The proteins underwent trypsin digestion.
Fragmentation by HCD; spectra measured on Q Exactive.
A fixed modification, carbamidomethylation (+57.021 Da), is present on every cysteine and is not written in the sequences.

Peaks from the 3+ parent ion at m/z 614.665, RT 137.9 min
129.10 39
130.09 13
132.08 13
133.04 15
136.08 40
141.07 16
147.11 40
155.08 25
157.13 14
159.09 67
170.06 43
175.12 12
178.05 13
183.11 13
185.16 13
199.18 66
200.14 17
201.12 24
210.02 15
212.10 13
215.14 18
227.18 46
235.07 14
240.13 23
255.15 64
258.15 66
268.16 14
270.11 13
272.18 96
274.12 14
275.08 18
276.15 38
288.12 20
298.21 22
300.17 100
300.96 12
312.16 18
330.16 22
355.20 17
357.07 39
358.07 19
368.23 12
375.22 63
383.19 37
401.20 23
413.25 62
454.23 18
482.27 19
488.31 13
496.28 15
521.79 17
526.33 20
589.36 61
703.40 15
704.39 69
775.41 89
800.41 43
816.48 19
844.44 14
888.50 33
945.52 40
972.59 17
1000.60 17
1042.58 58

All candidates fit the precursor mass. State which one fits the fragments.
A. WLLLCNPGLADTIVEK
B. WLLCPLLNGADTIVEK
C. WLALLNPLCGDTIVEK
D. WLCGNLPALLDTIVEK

A.

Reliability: 0.99
Ions assigned:
147.11	y1
276.15	y2
375.22	y3
488.31	y4
589.36	y5
704.39	y6
775.41	y7
888.50	y8
945.52	y9
1042.58	y10
521.79	y10²⁺
300.17	b2
413.25	b3
526.33	b4
800.41	b6
129.10	y1-H2O
130.09	y1-NH3
258.15	y2-H2O
272.18	a2
155.08	int PG
199.18	int LL-CO
212.10	int NP
215.14	int TI
227.18	int LL
268.16	int PGL
270.11	int ADT-H2O
274.12	int LC
275.08	int CN
288.12	int ADT
330.16	int DTI
401.20	int LADT
133.04	Imm-C(cam)
159.09	Imm-W